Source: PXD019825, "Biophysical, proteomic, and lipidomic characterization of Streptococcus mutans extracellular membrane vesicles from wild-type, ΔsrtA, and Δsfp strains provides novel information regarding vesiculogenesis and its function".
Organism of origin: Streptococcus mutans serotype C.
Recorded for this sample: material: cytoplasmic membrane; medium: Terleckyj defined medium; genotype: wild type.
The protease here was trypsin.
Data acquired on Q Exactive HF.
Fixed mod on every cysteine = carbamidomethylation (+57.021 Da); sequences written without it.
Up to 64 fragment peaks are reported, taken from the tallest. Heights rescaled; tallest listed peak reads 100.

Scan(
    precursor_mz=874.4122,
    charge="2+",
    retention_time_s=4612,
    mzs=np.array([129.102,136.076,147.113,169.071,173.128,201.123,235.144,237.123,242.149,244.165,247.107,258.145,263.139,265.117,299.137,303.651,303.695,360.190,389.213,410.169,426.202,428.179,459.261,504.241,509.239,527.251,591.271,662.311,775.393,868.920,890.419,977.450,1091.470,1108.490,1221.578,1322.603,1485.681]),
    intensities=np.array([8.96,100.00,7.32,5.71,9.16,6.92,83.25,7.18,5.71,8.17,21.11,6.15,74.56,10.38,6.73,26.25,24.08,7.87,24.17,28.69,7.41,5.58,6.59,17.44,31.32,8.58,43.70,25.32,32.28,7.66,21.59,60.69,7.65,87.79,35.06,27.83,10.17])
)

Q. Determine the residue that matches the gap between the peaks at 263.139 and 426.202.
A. For a gap of 163.063, the match is tyrosine (Y), with residue mass 163.063.

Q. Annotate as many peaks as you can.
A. 147.113 (y1), 389.213 (y3), 504.241 (y4), 591.271 (y5), 662.311 (y6), 775.393 (y7), 890.419 (y8), 977.450 (y9), 1108.490 (y10), 1221.578 (y11), 1485.681 (y13), 263.139 (b2), 426.202 (b3), 527.251 (b4), 129.102 (y1-H2O), 258.145 (y2-NH3), 1091.470 (y10-NH3), 509.239 (b4-H2O), 235.144 (a2), 237.123 (YT-CO internal), 247.107 (YT-H2O internal), 265.117 (YT internal), 410.169 (YYT-H2O internal), 428.179 (YYT internal), 136.076 (imm Y)

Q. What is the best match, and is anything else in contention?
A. {"VYYTIMSDLASDNQK": 0.99}